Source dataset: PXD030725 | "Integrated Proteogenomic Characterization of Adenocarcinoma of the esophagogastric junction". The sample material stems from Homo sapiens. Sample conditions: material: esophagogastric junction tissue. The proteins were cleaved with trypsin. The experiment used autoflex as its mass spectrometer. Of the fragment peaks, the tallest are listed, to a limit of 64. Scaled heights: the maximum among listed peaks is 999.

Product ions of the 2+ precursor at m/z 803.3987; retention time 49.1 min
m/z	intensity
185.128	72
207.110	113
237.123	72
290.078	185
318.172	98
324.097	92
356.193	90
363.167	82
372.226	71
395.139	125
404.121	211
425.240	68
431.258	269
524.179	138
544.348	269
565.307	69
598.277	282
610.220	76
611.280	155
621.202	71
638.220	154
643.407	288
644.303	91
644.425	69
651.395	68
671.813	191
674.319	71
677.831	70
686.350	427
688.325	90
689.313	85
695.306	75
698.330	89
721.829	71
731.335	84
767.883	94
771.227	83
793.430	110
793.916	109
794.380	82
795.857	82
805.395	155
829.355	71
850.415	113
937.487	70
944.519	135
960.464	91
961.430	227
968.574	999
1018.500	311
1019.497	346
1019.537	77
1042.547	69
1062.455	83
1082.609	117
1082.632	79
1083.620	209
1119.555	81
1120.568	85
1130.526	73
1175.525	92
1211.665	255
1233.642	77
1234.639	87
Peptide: AYC[Carbamidomethyl]ENPDIVLIGNK (99%)
Elemental formula: C70H112N18O23S | Mass error: -2.5 ppm | Share of listed intensity explained: 48% | Bond coverage: 9 of 13 | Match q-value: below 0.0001 | From protein: Ras-related protein Rab-27B (RAB27B, O00194) | Location: 121-134 | Organism: Homo sapiens | Neutral mass: 1604.783 Da
Peaks accounted for:
185.128	72	?
207.110	113	a2+
237.123	72	?
290.078	185	C[Carbamidomethyl]E internal
318.172	98	y3+
324.097	92	YC[Carbamidomethyl] internal
356.193	90	?
363.167	82	?
372.226	71	?
395.139	125	b3+
404.121	211	C[Carbamidomethyl]EN internal
425.240	68	PDIV internal
431.258	269	y4+
524.179	138	b4+
544.348	269	y5+
565.307	69	?
598.277	282	?
610.220	76	?
611.280	155	?
621.202	71	b5-NH3+
638.220	154	b5+
643.407	288	y6+
644.303	91	?
644.425	69	?
651.395	68	?
671.813	191	?
674.319	71	?
677.831	70	y12-NH3++
686.350	427	y12++
688.325	90	?
689.313	85	?
695.306	75	?
698.330	89	?
721.829	71	?
731.335	84	?
767.883	94	y13++
771.227	83	?
793.430	110	?
793.916	109	?
794.380	82	parent-H2O++
795.857	82	?
805.395	155	?
829.355	71	?
850.415	113	?
937.487	70	?
944.519	135	?
960.464	91	?
961.430	227	?
968.574	999	y9+
1018.500	311	?
1019.497	346	?
1019.537	77	?
1042.547	69	?
1062.455	83	b9+
1082.609	117	y10+
1082.632	79	?
1083.620	209	?
1119.555	81	?
1120.568	85	?
1130.526	73	?
1175.525	92	b10+
1211.665	255	y11+
1233.642	77	?
1234.639	87	?